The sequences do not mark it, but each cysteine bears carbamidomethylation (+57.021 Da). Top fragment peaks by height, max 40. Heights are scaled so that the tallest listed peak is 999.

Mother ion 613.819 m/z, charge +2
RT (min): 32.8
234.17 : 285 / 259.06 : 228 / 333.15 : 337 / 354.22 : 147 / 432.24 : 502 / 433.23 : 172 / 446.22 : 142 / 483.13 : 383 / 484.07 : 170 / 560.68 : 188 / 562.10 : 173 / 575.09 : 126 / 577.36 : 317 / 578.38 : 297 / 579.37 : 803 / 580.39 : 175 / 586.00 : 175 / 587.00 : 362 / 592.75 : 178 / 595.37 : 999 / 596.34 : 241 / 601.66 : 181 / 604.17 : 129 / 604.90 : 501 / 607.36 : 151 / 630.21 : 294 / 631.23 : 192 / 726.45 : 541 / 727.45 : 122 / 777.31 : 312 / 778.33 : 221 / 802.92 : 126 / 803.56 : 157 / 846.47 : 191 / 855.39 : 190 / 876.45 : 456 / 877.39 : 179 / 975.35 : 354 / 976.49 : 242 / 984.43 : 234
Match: ELEEFFVVSK, 99%
Mods: none
Chemical formula: C58H87N11O18
Backbone bonds with an ion: 7 of 9
Source protein: Transcriptional regulator (B2M23_09090, A0AAC9QU41)
Protein positions: 207-216
Organism: Eubacterium limosum
Precursor neutral mass: 1225.623 Da
Assigned peaks: 234.17 y2, 333.15 y3, 354.22 b3-H2O, 432.24 y4, 433.23 y4 isotope, 483.13 b4-H2O, 484.07 b4-H2O isotope, 579.37 y5, 580.39 y5 isotope, 604.90 precursor-H2O++, 630.21 b5-H2O, 726.45 y6, 727.45 y6 isotope, 777.31 b6-H2O, 855.39 y7, 876.45 b7-H2O, 877.39 b7-H2O isotope, 984.43 y8

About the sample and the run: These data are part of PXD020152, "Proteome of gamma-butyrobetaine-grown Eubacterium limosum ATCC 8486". The sample derives from Eubacterium limosum. Experimental condition: strain: ATCC 8486; genome: CP019962.1; material: cells; treatment: gamma-butyrobetaine as growth substrate; dose: 50 mM; medium: defined anaerobic low salt medium. Protein cleavage by trypsin. Instrument = Orbitrap Fusion. Fragment m/z values are accurate only to about 0.5.